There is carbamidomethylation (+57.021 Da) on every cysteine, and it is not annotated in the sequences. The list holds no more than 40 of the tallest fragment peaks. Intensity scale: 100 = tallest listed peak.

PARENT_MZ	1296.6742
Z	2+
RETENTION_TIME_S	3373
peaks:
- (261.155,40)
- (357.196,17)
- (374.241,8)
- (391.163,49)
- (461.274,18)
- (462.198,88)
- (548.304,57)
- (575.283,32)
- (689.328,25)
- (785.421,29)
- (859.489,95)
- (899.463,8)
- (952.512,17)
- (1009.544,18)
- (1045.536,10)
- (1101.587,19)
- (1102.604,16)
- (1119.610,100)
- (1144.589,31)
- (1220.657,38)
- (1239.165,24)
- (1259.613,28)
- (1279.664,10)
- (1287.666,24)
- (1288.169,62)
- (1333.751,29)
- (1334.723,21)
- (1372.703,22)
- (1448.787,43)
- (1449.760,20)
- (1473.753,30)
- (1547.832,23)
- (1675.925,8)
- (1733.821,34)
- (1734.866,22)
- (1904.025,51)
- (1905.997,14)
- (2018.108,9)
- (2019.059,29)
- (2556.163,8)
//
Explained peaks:
y2: 261.16
y3: 374.24
y4: 461.27
y5: 548.30
y8: 859.49
y10: 1119.61
y11: 1220.66
y12: 1333.75
y13: 1448.79
y14: 1547.83
y15: 1675.93
b9: 1045.54
b10: 1144.59
b11: 1259.61
b12: 1372.70
b13: 1473.75
y10-18: 1101.59
prec-18^2+: 1287.67
prec-17^2+: 1288.17
Candidates: {"QVAN(+0.98)AERFKVDLTPYPTISSINK": "45%", "Q(+0.98)VANAERFKVDLTPYPTISSINK": "40%"}
Protein: Maleylacetoacetate isomerase (GSTZ1, O43708)

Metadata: The sample derives from Homo sapiens. The fragments were produced by HCD.